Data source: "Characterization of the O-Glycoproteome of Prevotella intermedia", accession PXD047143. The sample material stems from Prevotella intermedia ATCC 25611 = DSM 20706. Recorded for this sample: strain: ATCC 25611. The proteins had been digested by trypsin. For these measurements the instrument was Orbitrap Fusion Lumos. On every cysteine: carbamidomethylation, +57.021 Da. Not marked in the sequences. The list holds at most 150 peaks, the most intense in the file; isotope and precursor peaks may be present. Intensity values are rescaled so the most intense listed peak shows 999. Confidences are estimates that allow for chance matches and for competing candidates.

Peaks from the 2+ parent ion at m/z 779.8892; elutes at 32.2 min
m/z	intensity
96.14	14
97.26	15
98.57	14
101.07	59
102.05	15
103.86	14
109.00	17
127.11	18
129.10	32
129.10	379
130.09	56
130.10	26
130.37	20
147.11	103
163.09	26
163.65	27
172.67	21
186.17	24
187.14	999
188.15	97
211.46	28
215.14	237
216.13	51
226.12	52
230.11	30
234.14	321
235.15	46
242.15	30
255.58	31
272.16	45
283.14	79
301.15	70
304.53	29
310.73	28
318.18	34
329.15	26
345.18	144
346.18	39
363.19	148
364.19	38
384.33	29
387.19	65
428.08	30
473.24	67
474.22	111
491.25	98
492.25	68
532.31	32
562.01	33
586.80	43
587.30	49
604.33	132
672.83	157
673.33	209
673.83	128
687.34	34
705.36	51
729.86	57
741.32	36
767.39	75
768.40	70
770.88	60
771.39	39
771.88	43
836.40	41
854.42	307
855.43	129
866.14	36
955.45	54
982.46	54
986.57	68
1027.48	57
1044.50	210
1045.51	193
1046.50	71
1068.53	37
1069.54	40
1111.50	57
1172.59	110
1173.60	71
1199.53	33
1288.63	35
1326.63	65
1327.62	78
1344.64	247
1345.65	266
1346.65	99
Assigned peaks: 187.14 [a2]; 129.10 [y1-18]; 234.14 [y2]; 854.42 [y7]; 1345.65 [y11 iso1]; 1344.64 [y11]; 215.14 [b2]; 1044.50 [y8]; 673.33 [y11^2+ iso1]; 1045.51 [y8 iso1]; 672.83 [y11^2+]; 363.19 [y3]; 345.18 [y3-18]; 604.33 [y5]; 855.43 [y7 iso1]; 673.83 [y11^2+ iso2]; 474.22 [y4-17]; 1172.59 [y9]; 147.11 [y1]; 1346.65 [y11 iso2]; 491.25 [y4]; 188.15 [a2 iso1]; 1327.62 [y11-17]; 767.39 [y6]; 1046.50 [y8 iso2]; 1173.60 [y9 iso1]; 301.15 [internal GDK]; 768.40 [y6 iso1]; 492.25 [internal SYLQ]; 473.24 [y4-18]; 387.19 [b4]; 1326.63 [y11-18]; 770.88 [precursor-18^2+]; 101.07 [imm(Q)]; 1027.48 [y8-17]; 130.09 [y1-17]; 955.45 [b8]; 705.36 [b6]; 216.13 [y2-18]; 587.30 [y5-17]; 235.15 [y2 iso1]; 272.16 [b3]; 586.80 [y9^2+]; 1069.54 [b9 iso1]; 346.18 [y3-18 iso1]; 771.39 [precursor-18^2+ iso1]; 364.19 [y3 iso1]; 1068.53 [b9]; 687.34 [b6-18]; 242.15 [internal LQ]; 130.10 [y1-18 iso1]; 102.05 [imm(E)]
Hits:
1) TIGDKW(kyn)SYLQESK, probability 90%
Mods: oxidation to kynurenine on W6
Backbone bonds with an ion: 11 of 12
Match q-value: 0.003
Residues whose order the peaks leave open: T1-I2